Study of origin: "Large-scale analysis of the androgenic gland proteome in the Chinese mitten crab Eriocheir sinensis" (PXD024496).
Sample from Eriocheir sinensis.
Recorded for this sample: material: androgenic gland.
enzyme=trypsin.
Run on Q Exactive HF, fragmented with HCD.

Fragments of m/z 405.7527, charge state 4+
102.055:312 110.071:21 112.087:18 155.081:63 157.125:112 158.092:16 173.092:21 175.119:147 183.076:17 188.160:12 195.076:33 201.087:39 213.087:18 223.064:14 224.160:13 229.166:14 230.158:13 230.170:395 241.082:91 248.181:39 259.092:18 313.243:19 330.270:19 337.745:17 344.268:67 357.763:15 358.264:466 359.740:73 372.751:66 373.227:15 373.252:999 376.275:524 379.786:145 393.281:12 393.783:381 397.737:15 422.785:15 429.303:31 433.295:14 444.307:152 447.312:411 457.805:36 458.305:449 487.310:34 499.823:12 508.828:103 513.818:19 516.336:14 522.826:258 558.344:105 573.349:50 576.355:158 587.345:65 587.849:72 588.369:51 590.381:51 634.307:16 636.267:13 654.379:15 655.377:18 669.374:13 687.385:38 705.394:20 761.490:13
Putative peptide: (+229.16)-KK(+229.16)AEEEAK(+229.16)
P(correct): 0.90
Modifications: a TMT 6/10/11-plex tag on the N-terminus, a TMT 6/10/11-plex tag on K2 and a TMT 6/10/11-plex tag on K8; Monoisotopic mass: 1618.9863 Da; Mass error: -2.8 ppm; Explained intensity: 60%; Cleavages seen: 6 of 7; From protein: Calreticulin (A0A193DUV8); Location: 365-372
Assignments: y1+ 376.28, b1+ 358.26, b4++ 458.31, y2+ 447.31, whole tag 230.17, b3++ 393.78, immonium E 102.06, b5++ 522.83, y3+ 576.36, y3-H2O+ 558.34, internal EE-H2O 241.08, b6++ isotope 587.85, b6++ 587.35, internal AE 201.09, y4-H2O+ 687.39, y2-H2O+ 429.30, internal AE-CO 173.09, y4+ 705.39, a1+ 330.27, b5-H2O++ 513.82, internal EE 259.09, internal AE-H2O 183.08, y2++ 224.16